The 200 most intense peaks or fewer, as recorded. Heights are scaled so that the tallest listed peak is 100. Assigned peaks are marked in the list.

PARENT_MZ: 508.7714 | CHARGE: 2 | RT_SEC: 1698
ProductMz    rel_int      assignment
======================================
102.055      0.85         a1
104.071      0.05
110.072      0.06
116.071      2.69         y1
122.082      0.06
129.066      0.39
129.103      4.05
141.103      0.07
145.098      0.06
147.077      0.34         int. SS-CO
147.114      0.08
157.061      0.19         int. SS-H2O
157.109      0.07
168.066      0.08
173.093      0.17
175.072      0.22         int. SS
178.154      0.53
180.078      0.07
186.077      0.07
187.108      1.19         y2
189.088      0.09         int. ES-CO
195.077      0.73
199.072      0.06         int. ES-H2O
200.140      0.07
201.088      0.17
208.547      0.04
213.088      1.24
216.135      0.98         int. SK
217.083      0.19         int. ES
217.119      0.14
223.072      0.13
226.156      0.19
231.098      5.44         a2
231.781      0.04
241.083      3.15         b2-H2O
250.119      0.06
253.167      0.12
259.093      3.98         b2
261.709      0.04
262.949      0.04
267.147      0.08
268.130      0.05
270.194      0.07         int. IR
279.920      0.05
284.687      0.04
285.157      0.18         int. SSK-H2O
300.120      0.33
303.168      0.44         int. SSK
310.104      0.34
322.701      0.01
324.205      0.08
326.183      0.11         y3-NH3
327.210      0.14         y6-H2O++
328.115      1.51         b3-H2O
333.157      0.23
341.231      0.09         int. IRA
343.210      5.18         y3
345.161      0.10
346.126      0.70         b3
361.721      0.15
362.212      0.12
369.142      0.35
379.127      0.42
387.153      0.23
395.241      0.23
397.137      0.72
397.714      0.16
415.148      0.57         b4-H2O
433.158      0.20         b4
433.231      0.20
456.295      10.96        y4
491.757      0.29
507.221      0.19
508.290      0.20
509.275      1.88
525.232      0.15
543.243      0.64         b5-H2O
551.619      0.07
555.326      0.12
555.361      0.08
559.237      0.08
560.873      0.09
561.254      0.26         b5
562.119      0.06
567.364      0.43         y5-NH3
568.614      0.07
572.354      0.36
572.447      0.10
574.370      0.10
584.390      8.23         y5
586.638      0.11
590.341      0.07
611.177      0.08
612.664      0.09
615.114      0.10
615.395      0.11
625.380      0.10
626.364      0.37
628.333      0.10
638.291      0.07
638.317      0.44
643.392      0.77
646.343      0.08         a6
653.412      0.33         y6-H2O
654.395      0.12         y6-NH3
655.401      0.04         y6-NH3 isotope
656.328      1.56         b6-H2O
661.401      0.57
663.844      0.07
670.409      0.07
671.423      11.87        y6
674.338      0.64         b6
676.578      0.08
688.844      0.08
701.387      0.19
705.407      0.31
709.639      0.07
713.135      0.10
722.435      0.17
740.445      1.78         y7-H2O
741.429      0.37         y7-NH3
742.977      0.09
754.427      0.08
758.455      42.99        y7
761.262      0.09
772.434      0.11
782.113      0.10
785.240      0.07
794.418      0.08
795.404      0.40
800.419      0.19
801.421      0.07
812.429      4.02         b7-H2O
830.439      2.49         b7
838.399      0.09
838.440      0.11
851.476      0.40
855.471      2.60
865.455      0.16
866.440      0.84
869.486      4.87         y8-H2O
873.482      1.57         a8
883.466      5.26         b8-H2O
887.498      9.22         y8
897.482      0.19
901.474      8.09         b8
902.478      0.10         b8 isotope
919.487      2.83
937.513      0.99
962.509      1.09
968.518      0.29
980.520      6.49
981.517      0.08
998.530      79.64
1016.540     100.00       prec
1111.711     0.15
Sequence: EESSKIRAP
ID confidence: 99%
Molecular formula: C42H73N13O16 | Mass error: -1.5 ppm | Intensity explained: 67% | Bonds covered: 8 of 8 | Protein match: Signal recognition particle receptor subunit alpha (SRPRA, P08240) | Precursor neutral mass: 1015.528 Da | Order taken from the database: none

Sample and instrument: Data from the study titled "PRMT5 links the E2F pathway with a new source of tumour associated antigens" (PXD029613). Organism(s): Homo sapiens. The sample: strain: HCT116; material: colon cancer cells. The peptides were measured without protease digestion. Spectrometer: Orbitrap Fusion Lumos.